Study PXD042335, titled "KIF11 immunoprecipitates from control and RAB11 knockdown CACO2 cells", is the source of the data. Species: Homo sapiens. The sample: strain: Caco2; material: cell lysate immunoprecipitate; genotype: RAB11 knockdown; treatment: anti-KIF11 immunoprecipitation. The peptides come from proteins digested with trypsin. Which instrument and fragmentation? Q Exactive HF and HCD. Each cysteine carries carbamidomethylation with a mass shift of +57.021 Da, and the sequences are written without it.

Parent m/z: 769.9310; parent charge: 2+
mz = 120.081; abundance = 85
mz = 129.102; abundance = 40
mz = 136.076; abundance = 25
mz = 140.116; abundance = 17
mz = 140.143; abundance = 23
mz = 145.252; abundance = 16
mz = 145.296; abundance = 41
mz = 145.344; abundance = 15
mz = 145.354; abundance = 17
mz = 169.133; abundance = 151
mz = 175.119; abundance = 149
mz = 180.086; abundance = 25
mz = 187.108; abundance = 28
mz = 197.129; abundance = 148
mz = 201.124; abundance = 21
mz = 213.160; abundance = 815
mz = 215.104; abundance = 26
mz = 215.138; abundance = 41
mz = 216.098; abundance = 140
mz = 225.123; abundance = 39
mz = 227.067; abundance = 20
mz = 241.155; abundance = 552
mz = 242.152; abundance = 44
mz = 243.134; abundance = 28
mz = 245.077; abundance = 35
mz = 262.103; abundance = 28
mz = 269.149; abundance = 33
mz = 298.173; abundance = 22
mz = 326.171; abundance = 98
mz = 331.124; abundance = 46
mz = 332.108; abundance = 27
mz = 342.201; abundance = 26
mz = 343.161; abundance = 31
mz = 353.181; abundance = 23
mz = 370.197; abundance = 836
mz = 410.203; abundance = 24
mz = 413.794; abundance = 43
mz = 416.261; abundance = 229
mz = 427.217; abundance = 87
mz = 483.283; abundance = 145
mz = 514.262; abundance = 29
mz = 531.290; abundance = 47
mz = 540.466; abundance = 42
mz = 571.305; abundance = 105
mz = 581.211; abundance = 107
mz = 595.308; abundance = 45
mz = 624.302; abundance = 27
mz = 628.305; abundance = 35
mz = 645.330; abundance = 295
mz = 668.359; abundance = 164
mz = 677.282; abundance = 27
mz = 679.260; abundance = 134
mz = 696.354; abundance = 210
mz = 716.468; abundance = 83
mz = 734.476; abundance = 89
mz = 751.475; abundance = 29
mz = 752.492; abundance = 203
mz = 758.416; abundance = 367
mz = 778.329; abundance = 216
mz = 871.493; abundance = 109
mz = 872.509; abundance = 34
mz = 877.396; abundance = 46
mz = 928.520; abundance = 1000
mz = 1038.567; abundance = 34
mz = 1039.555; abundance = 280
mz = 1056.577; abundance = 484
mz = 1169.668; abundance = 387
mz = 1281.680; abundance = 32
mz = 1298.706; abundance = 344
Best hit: [+26.0157]-TLELQGLINDLQR (prob. 90%)
Share of listed intensity explained: 71%; Bonds covered: 10 of 12; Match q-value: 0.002; Protein: Desmoplakin (DSP, P15924); Protein positions: 1763-1775; Taxon: Homo sapiens; Order not fixed by the main ion series: T1-L2, L11-Q12
Fragment annotation: y(1) = 175.119, a(2) = 213.160, internal LE-CO = 215.138, internal LE-H2O = 225.123, b(2) = 241.155, internal LQ = 242.152, internal LE = 243.134, a(3) = 342.201, internal IND = 343.161, b(3) = 370.197, y(3) = 416.261, b(4) = 483.283, y(4)-NH3 = 514.262, y(4) = 531.290, y(5)-NH3 = 628.305, y(5) = 645.330, b(6) = 668.359, y(6) = 758.416, y(7) = 871.493, y(8) = 928.520, y(9)-H2O = 1038.567, y(9)-NH3 = 1039.555, y(9) = 1056.577, y(10) = 1169.668, y(11)-NH3 = 1281.680, y(11) = 1298.706